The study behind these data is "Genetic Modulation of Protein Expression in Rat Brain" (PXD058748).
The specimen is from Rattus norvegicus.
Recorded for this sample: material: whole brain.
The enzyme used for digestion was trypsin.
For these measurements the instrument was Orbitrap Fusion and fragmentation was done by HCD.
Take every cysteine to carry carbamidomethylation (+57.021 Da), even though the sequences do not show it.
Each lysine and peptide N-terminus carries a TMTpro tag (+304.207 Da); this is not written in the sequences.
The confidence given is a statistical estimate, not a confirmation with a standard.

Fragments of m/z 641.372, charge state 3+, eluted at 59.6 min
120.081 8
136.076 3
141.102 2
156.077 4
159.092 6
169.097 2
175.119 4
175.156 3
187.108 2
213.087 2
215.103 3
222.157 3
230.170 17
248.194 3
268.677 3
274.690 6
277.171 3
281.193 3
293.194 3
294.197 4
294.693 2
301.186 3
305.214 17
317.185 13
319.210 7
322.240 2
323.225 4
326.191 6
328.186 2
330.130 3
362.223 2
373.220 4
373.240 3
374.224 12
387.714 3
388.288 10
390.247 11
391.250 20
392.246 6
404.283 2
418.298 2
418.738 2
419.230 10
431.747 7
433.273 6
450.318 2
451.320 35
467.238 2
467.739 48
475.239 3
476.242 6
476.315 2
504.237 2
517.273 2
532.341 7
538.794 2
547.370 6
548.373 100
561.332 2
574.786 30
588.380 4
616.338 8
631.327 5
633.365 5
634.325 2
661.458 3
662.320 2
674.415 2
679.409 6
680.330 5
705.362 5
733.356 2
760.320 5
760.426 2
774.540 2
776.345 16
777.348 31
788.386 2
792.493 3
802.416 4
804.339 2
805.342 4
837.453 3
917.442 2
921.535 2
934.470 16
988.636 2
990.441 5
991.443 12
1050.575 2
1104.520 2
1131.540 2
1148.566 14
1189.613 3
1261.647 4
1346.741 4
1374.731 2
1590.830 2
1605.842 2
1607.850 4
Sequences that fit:
1. MHEAIFDLLPK - 0.90
Explained intensity: 34%; Organism: Rattus norvegicus; Stretches of unproven order: M1-F6
Peak identities:
451.320 y1
548.373 y2
274.690 y2^2+
661.458 y3
774.540 y4
517.273 b6^2+
1148.566 b7
574.786 b7^2+
1261.647 b8
631.327 b8^2+
1374.731 b9
1346.741 a9
120.081 immonium F
305.214 intact tag